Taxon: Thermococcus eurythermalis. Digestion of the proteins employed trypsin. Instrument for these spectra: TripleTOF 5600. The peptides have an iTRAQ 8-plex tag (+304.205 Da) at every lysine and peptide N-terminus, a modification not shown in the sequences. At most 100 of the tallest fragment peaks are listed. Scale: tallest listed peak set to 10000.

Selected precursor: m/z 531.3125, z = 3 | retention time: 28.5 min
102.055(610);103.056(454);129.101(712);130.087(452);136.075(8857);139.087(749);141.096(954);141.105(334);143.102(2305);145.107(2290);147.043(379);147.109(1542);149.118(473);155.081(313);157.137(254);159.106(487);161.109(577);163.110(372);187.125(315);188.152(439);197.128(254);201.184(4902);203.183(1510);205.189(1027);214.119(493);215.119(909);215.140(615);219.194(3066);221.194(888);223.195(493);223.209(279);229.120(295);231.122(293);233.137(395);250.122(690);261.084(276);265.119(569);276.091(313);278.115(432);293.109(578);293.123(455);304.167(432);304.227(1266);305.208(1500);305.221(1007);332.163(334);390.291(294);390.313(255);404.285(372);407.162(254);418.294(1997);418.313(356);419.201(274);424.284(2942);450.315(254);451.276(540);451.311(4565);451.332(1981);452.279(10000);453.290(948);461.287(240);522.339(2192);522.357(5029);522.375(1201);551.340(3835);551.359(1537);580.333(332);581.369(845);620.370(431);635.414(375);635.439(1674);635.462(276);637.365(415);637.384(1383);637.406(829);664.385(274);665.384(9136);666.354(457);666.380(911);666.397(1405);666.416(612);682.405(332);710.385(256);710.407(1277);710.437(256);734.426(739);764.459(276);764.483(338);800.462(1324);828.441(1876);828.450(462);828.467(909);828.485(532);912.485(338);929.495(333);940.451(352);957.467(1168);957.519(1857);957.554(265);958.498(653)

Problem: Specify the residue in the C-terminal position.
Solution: Lysine (K)

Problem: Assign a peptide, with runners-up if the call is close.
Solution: FVNYEIAK - very strong

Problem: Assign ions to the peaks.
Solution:
- E immonium, 102.055
- Y immonium, 136.075
- int VN, 214.119
- int NY-CO, 250.122
- int YE-CO, 265.119
- int NY, 278.115
- int YE, 293.109
- cleaved tag, 305.208
- a1+, 424.284
- y1+, 451.311
- b1+, 452.279
- y2+, 522.357
- b2+, 551.340
- y3+, 635.439
- a3+, 637.406
- b3+, 665.384
- b3+ iso1, 666.380
- b3+ iso1, 666.397
- y4+, 764.483
- a4+, 800.462
- b4+, 828.450
- a5+, 929.495
- b5-NH3+, 940.451
- b5+, 957.519

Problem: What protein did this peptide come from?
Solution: Threonine--tRNA ligase (thrS, A0A097QUL0), residues 191 to 198.

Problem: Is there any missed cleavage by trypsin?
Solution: Missed cleavages: none.